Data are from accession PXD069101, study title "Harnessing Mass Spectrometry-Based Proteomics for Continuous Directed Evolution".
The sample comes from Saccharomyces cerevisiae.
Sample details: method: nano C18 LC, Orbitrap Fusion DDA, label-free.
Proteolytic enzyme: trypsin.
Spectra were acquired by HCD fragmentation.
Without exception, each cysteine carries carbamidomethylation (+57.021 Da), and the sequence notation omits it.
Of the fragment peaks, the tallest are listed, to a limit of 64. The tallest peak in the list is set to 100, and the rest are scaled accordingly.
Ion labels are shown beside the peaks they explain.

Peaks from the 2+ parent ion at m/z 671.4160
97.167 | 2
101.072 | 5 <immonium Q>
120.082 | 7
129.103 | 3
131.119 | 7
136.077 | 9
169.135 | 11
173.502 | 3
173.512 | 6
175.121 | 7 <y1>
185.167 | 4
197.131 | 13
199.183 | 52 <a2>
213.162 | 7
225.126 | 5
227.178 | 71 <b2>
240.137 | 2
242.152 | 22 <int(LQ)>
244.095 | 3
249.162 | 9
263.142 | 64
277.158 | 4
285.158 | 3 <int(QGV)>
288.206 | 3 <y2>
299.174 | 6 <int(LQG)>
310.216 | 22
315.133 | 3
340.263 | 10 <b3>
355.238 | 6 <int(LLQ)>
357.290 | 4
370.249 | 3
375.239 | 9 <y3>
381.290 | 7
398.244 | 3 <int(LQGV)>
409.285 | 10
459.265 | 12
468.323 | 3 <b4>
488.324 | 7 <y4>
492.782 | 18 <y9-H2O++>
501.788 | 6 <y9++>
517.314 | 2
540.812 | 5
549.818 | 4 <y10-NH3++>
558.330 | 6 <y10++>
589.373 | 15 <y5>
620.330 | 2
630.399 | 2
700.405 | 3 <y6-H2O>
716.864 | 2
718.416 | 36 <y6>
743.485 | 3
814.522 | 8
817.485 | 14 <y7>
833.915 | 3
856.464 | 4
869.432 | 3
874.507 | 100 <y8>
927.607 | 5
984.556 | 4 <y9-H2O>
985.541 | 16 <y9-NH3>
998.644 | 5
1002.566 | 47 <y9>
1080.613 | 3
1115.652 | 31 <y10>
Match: LLLQGVETLSLR (99%)
Modified residues: none
Elemental formula: C60H108N16O18
Monoisotopic mass: 1340.8028 Da
Precursor error: +10.9 ppm
Share of listed intensity explained: 65%
Source protein: Homocysteine/cysteine synthase (MET17, P06106)
Protein positions: 284-295
Taxon: Saccharomyces cerevisiae
Measured neutral mass: 1340.817 Da